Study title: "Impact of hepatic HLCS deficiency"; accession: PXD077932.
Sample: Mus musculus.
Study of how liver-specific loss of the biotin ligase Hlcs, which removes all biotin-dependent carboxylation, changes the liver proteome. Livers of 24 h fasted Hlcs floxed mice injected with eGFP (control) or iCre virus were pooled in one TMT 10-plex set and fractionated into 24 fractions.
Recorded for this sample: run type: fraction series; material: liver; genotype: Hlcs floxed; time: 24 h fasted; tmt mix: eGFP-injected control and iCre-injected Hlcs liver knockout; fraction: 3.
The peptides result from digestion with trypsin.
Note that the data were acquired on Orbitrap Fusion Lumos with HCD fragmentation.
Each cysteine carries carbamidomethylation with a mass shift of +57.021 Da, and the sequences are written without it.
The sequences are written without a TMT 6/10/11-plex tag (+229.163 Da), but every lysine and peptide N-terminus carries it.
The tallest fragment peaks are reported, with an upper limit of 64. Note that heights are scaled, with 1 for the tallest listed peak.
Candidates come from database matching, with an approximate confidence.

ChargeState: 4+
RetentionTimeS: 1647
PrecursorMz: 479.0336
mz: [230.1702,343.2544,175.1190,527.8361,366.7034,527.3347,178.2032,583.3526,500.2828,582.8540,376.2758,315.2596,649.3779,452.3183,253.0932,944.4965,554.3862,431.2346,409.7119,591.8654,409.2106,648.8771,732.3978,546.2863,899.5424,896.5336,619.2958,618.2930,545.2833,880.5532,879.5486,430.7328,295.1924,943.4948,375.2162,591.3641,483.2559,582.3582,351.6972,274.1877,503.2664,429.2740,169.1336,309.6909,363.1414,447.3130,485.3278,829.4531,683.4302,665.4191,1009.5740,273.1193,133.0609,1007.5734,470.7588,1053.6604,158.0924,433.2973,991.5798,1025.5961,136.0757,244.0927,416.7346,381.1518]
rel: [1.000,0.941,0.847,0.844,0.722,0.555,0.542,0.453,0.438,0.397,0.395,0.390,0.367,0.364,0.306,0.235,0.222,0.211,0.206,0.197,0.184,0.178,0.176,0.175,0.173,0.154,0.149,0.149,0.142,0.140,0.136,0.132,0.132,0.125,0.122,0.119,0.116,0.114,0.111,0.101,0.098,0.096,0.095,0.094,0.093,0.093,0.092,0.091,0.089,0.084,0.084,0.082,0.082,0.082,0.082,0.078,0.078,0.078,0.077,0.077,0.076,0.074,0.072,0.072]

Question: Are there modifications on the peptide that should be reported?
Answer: Modifications to report: none.

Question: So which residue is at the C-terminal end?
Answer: R, arginine.

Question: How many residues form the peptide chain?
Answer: It contains 12 residues.

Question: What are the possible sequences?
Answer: IHHDQPVKPLDR - confident

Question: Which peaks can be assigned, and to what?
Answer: 158.09 y1-NH3 | 175.12 y1 | 230.17 tag ion | 244.09 internal-DQ | 253.09 internal-HD | 273.12 y2-NH3 | 315.26 a1 | 343.25 b1 | 366.70 b4 2+ | 381.15 internal-HDQ | 429.27 y5 2+ | 430.73 b5 2+ | 452.32 a2 | 483.26 y4-NH3 | 500.28 y4 | 527.33 y7 2+ | 554.39 internal-PVK | 582.36 y8-H2O 2+ | 582.85 y8-NH3 2+ | 583.35 y8-NH3 2+ isotope | 591.36 y8 2+ | 648.88 y9 2+ | 683.43 internal-KPLD | 732.40 b4 | 879.55 internal-PVKPLD | 880.55 internal-PVKPLD isotope | 1053.66 y7

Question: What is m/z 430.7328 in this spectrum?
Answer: m/z 430.7328 is b5 2+: the first 5 residues (IHHDQ), charge 2+.